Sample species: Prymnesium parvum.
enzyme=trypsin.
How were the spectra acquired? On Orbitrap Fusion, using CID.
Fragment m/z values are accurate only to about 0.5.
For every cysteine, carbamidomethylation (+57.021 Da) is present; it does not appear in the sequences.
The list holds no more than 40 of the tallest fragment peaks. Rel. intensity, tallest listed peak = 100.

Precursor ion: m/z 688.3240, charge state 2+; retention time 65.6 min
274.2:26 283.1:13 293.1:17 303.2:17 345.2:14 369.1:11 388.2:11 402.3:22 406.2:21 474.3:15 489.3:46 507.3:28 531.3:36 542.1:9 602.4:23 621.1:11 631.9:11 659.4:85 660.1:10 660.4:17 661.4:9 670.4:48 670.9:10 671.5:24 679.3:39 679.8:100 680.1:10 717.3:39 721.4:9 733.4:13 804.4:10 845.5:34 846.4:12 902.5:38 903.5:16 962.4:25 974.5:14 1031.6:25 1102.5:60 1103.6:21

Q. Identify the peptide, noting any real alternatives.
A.
* LCAEGWGAEVQR, probability 99%

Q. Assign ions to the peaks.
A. [(274.2, "b2+"), (303.2, "y2+"), (345.2, "b3+"), (402.3, "y3+"), (474.3, "b4+"), (507.3, "y9-H2O++"), (531.3, "y4+"), (602.4, "y5+"), (631.9, "y11++"), (659.4, "y6+"), (679.8, "prec-H2O++"), (717.3, "b6+"), (845.5, "y7+"), (846.4, "y7+ iso1"), (902.5, "y8+"), (903.5, "y8+ iso1"), (974.5, "b9+"), (1031.6, "y9+"), (1102.5, "y10+"), (1103.6, "y10+ iso1")]